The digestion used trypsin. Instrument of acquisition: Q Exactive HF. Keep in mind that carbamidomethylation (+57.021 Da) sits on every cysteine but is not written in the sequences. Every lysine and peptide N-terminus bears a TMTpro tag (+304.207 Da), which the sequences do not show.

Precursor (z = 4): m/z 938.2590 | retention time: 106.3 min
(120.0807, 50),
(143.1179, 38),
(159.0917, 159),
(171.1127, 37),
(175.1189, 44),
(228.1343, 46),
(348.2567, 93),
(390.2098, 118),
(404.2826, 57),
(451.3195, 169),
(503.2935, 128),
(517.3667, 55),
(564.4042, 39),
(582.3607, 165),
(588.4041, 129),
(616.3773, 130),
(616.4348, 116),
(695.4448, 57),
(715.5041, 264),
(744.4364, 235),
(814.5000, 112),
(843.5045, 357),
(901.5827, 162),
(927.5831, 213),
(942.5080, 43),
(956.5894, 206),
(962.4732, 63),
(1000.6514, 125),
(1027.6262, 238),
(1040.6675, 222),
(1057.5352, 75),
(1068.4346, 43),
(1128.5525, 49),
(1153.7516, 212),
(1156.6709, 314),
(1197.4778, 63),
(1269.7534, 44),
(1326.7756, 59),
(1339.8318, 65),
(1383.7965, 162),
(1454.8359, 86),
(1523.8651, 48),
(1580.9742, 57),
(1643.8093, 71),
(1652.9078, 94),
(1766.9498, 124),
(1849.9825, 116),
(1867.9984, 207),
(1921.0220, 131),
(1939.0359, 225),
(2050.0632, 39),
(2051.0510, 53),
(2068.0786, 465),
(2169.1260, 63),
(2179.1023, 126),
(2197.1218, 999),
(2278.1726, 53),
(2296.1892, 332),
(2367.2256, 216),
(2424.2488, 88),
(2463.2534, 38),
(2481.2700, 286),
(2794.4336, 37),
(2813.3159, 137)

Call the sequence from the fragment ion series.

Precursor record: m/z 938.2590 | charge 4+ | neutral mass 3749.007 Da.

The y ions, taken from the C-terminus, build up from water plus a proton (19.018):
y1 175.1189: +156.1011 = R
y3 390.2098: +215.0909 = tentatively N + T, or Q + S, order unknown
y4 503.2935: +113.0837 = L/I
y5 616.3773: +113.0838 = L/I
y6 744.4364: +128.0591 = Q
y7 843.5045: +99.0681 = V
y8 956.5894: +113.0849 = L/I
y9 1027.6262: +71.0368 = A
y10 1156.6709: +129.0447 = E
y11 1269.7534: +113.0825 = L/I
y12 1326.7756: +57.0222 = G
y13 1383.7965: +57.0209 = G
y14 1454.8359: +71.0394 = A
Gap from the last y ion to MH+: 2295.18 = a stretch that the mass alone does not identify

b ions, from the N-terminus, starting at a proton (1.007):
b1 404.2826: +403.2753 = V with the terminal +304.21
b2 517.3667: +113.0841 = L/I
b3 616.4348: +99.0681 = V
b4 715.5041: +99.0693 = V
b5 901.5827: +186.0786 = W
b6 1000.6514: +99.0687 = V
b 1523.8651: +523.2137 = a stretch that the mass alone does not identify
b 1652.9078: +129.0427 = E
b 1766.9498: +114.0420 = N
b 1867.9984: +101.0486 = T
b 1939.0359: +71.0375 = A
b 2068.0786: +129.0427 = E
b 2197.1218: +129.0432 = E
b 2296.1892: +99.0674 = V
b 2367.2256: +71.0364 = A
b 2424.2488: +57.0232 = G
b 2481.2700: +57.0212 = G
b 2794.4336: +313.1636 = a stretch that the mass alone does not identify

So far the sequence reads VLVVWV<523.2137>ENTAEEVAGGLEALVQLL<215.0909>R, with masses in place of the unread parts. Read L as L or I.

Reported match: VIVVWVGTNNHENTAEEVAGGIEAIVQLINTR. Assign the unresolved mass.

- GTNNH: calculated 523.214, observed 523.2137
- NT: calculated 215.091, observed 215.0909
Peptide mass: 3749.007 Da (calculated).

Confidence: high
What each peak is: internal VA-28 at 143.1179; W immonium at 159.0917; internal VA at 171.1127; y1 at 175.1189; internal VQ at 228.1343; y3 at 390.2098; b1 at 404.2826; y4 at 503.2935; b2 at 517.3667; y5 at 616.3773; b3 at 616.4348; b4 at 715.5041; y6 at 744.4364; y7 at 843.5045; b5 at 901.5827; y8 at 956.5894; b6 at 1000.6514; y9 at 1027.6262; y10 at 1156.6709; y11 at 1269.7534; y12 at 1326.7756; y13 at 1383.7965; y14 at 1454.8359; b11 at 1523.8651; b12 at 1652.9078; b13 at 1766.9498; b14-18 at 1849.9825; b14 at 1867.9984; b15-18 at 1921.0220; b15 at 1939.0359; b16-18 at 2050.0632; b16-17 at 2051.0510; b16 at 2068.0786; a17 at 2169.1260; b17-18 at 2179.1023; b17 at 2197.1218; b18-18 at 2278.1726; b18 at 2296.1892; b19 at 2367.2256; b20 at 2424.2488; b21-18 at 2463.2534; b21 at 2481.2700; b24 at 2794.4336